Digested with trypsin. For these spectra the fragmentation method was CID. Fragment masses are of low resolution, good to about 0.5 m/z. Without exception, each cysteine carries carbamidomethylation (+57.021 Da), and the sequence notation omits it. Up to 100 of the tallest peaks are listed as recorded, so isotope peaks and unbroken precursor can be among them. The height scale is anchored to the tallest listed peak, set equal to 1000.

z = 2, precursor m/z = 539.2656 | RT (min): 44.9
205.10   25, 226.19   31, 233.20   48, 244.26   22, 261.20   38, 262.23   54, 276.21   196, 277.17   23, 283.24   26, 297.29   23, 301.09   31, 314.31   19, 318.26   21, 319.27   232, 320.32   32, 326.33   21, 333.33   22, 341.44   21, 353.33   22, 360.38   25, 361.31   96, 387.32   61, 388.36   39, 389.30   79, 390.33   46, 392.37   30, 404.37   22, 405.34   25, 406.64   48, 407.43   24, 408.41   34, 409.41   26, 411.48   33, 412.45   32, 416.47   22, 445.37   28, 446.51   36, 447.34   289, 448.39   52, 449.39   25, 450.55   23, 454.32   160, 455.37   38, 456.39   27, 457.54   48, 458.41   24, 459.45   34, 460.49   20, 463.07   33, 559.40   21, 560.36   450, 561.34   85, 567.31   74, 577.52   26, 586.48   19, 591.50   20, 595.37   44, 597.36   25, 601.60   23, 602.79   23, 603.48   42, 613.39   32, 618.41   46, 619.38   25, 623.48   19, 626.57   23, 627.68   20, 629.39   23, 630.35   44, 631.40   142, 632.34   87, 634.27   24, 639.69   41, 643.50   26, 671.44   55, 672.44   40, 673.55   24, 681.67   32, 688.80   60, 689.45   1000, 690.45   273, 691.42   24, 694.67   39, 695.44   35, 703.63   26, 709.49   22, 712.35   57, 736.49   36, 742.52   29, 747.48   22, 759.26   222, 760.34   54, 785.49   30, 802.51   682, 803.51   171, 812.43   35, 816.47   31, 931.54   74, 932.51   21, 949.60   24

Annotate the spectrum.
689.45 → y6
802.51 → y7
560.36 → y5
447.34 → y4
690.45 → y6 isotope
319.27 → y3
276.21 → b3
803.51 → y7 isotope
631.40 → b6
361.31 → a4
561.34 → y5 isotope
389.30 → b4
671.44 → y6-H2O
262.23 → y2
448.39 → y4 isotope
613.39 → b6-H2O
816.47 → b8
785.49 → y7-NH3
949.60 → y8
244.26 → y2-H2O

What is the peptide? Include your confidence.
AGM[Oxidation]IEIQGDK
Confidence in the match: 99%